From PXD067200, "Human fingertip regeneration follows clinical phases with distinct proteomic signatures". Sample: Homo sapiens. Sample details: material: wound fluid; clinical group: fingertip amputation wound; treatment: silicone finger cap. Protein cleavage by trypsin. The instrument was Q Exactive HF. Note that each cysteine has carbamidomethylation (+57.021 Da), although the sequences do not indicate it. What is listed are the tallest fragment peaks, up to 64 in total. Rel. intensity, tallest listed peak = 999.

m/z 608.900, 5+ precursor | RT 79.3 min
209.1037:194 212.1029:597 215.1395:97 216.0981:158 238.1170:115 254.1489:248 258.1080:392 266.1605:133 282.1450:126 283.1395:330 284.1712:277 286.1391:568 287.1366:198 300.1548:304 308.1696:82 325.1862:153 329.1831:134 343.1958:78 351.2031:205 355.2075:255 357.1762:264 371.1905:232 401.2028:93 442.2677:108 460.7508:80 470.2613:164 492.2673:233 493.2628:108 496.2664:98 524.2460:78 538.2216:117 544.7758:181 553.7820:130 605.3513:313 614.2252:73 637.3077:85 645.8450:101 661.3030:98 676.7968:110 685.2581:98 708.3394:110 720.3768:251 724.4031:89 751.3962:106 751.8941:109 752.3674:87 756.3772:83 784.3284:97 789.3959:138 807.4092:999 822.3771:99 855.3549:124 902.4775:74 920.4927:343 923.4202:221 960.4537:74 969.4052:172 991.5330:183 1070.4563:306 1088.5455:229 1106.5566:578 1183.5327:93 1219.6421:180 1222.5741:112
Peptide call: VADALTNAVAHVDDM[+15.9949]PNALS[+27.9949]ALSDLHAHK
Chance of being right: 80%
Runners-up: VADALTNAVAH[+15.9949]VDDMPNALS[+27.9949]ALSDLHAHK (5%)
Organism: Homo sapiens
Assignments (first sequence): 807.4092 = y7, 212.1029 = int PN, 1106.5566 = y10, 286.1391 = b3, 258.1080 = int ADA, 920.4927 = y8, 283.1395 = int PNA, 605.3513 = y5, 300.1548 = int DAL, 284.1712 = y2, 357.1762 = b4, 355.2075 = y3, 720.3768 = y6, 492.2673 = y4, 371.1905 = int ADAL, 1088.5455 = y10-H2O, 287.1366 = int TNA, 209.1037 = int AH, 991.5330 = y9, 544.7758 = y10-H2O 2+, 1219.6421 = y11, 470.2613 = b5, 216.0981 = int TN, 789.3959 = y7-H2O, 329.1831 = a4, 266.1605 = y2-H2O, 553.7820 = y10 2+, 751.8941 = y14 2+ isotope, 442.2677 = a5, 751.3962 = y14 2+, 645.8450 = y12 2+, 496.2664 = y9 2+, 215.1395 = int LT, 401.2028 = int DALT, 308.1696 = int VAH, 460.7508 = y8 2+, 902.4775 = y8-H2O